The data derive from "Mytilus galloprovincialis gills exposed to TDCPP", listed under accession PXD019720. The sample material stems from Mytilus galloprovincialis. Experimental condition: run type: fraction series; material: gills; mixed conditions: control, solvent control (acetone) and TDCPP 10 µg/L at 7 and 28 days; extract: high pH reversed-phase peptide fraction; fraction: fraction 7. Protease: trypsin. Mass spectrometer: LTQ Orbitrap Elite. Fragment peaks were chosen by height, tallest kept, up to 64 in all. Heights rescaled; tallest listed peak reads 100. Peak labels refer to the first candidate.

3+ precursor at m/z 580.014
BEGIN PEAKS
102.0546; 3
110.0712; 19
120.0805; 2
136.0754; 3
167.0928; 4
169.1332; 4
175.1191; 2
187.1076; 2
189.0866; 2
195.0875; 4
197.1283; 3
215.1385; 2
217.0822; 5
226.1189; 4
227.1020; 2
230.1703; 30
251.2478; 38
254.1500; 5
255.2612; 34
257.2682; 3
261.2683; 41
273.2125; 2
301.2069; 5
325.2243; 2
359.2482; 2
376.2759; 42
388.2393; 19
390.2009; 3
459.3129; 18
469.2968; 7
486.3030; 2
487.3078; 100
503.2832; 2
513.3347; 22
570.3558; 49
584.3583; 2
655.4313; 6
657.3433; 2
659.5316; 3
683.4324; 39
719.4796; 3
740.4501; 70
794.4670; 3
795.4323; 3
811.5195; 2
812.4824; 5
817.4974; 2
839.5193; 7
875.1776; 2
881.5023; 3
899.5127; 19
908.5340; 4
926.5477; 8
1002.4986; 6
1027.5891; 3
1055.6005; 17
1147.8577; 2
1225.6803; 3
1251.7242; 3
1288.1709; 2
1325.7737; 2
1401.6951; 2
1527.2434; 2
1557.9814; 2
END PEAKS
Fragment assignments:
ion	m/z
y(1) +K[TMT6plex]	376.2759
y(2) +H	513.3347
y(3) +G	570.3558
y(5) +EL	812.4824
y(6) +S	899.5127
y(10)	1251.7242
b(1) +[TMT6plex]-A	301.2069
b(2) +S	388.2393
b(3) +V	487.3078
b(4) +P	584.3583
b(5) +V	683.4324
b(6) +G	740.4501
b(7) +V	839.5193
b(8) +S	926.5477
b(9) +E	1055.6005
y(1)-NH3	359.2482
y(5)-H2O	794.4670
y(6)-H2O	881.5023
b(3)-H2O	469.2968
b(8)-H2O	908.5340
a(1)	273.2125
a(3)	459.3129
a(5)	655.4313
a(7)	811.5195
int(GH-CO)	167.0928
int(VP-CO)	169.1332
int(SV)	187.1076
int(SE-CO)	189.0866
int(GH)	195.0875
int(VP)	197.1283
int(SE)	217.0822
int(PVG)	254.1500
imm(E)	102.0546
imm(H)	110.0712
whole tag	230.1703
Best hit: [TMT6plex]-ASVPVGVSELGHK[TMT6plex] (confidence 99%)
Modifications: a TMT 6/10/11-plex tag on the N-terminus and a TMT 6/10/11-plex tag on K13 | Formula: C72[13C]8H134N18[15N]2O22 | Backbone bonds with an ion: 12 of 12 | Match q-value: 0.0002 | From protein: CXXC motif containing zinc binding protein (MGAL_10B053889, A0A8B6GJV2) | Protein's organism: Mytilus galloprovincialis | Observed mass: 1737.020 Da | Order not fixed by the main ion series: none